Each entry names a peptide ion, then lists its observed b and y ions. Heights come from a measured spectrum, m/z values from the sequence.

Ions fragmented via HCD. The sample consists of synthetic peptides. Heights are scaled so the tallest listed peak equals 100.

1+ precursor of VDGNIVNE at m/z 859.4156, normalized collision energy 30
(215.103 18) [b(2)] (262.103 17) [y(2)] (272.124 8) [b(3)]
(361.172 13) [y(3)] (386.167 100) [b(4)] (499.251 100) [b(5)]
(598.320 22) [b(6)] (712.362 6) [b(7)]

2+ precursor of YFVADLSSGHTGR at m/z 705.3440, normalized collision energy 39
(175.119 18) [y(1)] (232.140 10) [y(2)] (307.654 2) [y(6)++]
(311.139 100) [b(2)] (333.188 12) [y(3)] (351.170 3) [y(7)++]
(407.712 2) [y(8)++] (410.207 11) [b(3)] (465.225 3) [y(9)++]
(500.744 2) [y(10)++] (527.268 14) [y(5)] (614.300 22) [y(6)]
(701.333 49) [y(7)] (814.417 49) [y(8)] (929.444 31) [y(9)]
(940.441 2) [b(9)] (1000.481 50) [y(10)] (1099.549 29) [y(11)]
(1246.617 3) [y(12)]

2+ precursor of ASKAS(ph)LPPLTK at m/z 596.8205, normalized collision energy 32
(147.113 84) [y(1)] (248.160 37) [y(2)] (287.171 10) [b(3)]
(358.208 18) [b(4)] (361.245 7) [y(3)] (458.297 14) [y(4)]
(517.786 23) [y(9)++] (555.350 100) [y(5)] (561.302 6) [y(10)++]
(638.291 11) [b(6)] (668.434 14) [y(6)] (906.470 7) [y(8)]
(1046.528 7) [b(10)]

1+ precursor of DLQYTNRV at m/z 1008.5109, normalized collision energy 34
(229.118 18) [b(2)] (274.187 7) [y(2)] (357.177 50) [b(3)]
(388.230 8) [y(3)] (489.278 6) [y(4)] (520.240 13) [b(4)]
(621.288 7) [b(5)] (652.341 7) [y(5)] (780.400 4) [y(6)]
(891.432 15) [b(7)] (893.484 100) [y(7)]

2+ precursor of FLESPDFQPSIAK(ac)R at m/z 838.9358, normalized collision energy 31
(175.119 6) [y(1)] (261.160 30) [b(2)] (345.224 3) [y(2)]
(390.202 10) [b(3)] (416.262 11) [y(3)] (477.234 5) [b(4)]
(529.346 3) [y(4)] (600.822 13) [y(10)++] (616.378 4) [y(5)]
(644.338 5) [y(11)++] (689.314 1) [b(6)] (713.430 100) [y(6)]
(836.383 1) [b(7)] (841.489 18) [y(7)] (964.441 2) [b(8)]
(988.557 23) [y(8)] (1103.584 9) [y(9)] (1200.637 64) [y(10)]
(1287.669 21) [y(11)] (1416.712 14) [y(12)]

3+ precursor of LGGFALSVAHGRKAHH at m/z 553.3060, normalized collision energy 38
(156.077 100) [y(1)] (171.113 33) [b(2)] (228.134 28) [b(3)]
(293.136 8) [y(2)] (364.173 4) [y(3)] (375.203 2) [b(4)]
(421.728 9) [y(7)++] (446.240 6) [b(5)] (457.247 12) [y(8)++]
(492.268 3) [y(4)] (506.781 10) [y(9)++] (550.297 32) [y(10)++]
(583.825 2) [b(12)++] (606.839 25) [y(11)++] (642.358 30) [y(12)++]
(647.873 1) [b(13)++] (648.369 3) [y(5)] (705.390 28) [y(6)]
(715.892 4) [y(13)++] (744.403 10) [y(14)++] (772.913 31) [y(15)++]
(842.449 21) [y(7)] (913.486 24) [y(8)] (1012.555 8) [y(9)]
(1099.587 17) [y(10)] (1212.671 4) [y(11)] (1283.708 1) [y(12)]

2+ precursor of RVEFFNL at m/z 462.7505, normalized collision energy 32
(132.102 17) [y(1)] (246.145 5) [y(2)] (256.177 3) [b(2)]
(385.219 42) [b(3)] (532.288 100) [b(4)] (679.356 33) [b(5)]
(793.399 29) [b(6)]

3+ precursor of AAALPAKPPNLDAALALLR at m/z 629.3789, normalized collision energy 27
(143.081 7) [b(2)] (214.119 38) [b(3)] (327.203 10) [b(4)]
(472.324 2) [y(4)] (585.408 2) [y(5)] (632.375 27) [y(12)++]
(656.445 2) [y(6)] (696.422 6) [y(13)++] (727.482 2) [y(7)]
(731.941 2) [y(14)++] (780.467 100) [y(15)++] (837.009 4) [y(16)++]
(842.509 2) [y(8)] (872.528 4) [y(17)++] (1166.689 1) [y(11)]
(1263.742 10) [y(12)]

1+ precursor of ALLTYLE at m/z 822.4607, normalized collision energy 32
(148.060 12) [y(1)] (185.128 100) [b(2)] (261.145 93) [y(2)]
(298.213 73) [b(3)] (399.260 75) [b(4)] (424.208 18) [y(3)]
(525.255 9) [y(4)] (562.324 40) [b(5)] (638.340 3) [y(5)]
(675.408 6) [b(6)]

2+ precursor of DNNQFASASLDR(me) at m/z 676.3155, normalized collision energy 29
(189.135 13) [y(1)] (230.077 19) [b(2)] (304.162 7) [y(2)]
(344.120 13) [b(3)] (417.246 5) [y(3)] (472.179 18) [b(4)]
(504.278 26) [y(4)] (561.781 2) [y(10)++] (575.315 25) [y(5)]
(619.247 13) [b(5)] (662.347 66) [y(6)] (733.384 100) [y(7)]
(880.452 89) [y(8)] (1008.511 18) [y(9)] (1122.554 8) [y(10)]

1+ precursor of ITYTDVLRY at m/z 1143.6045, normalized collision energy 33
(215.139 7) [b(2)] (338.182 9) [y(2)] (378.202 3) [b(3)]
(451.266 8) [y(3)] (550.335 100) [y(4)] (594.277 27) [b(5)]
(665.362 15) [y(5)] (693.345 14) [b(6)] (766.409 4) [y(6)]
(806.429 3) [b(7)] (929.473 4) [y(7)] (962.531 27) [b(8)]
(1030.520 1) [y(8)]

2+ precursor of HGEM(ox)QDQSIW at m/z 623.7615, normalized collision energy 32
(205.097 100) [y(1)] (300.116 3) [b(5)++] (318.181 11) [y(2)]
(324.130 5) [b(3)] (357.629 19) [b(6)++] (421.659 4) [b(7)++]
(465.175 22) [b(8)++] (471.166 17) [b(4)] (599.224 19) [b(5)]
(714.251 42) [b(6)] (842.310 30) [b(7)] (929.342 58) [b(8)]
(1042.426 24) [b(9)]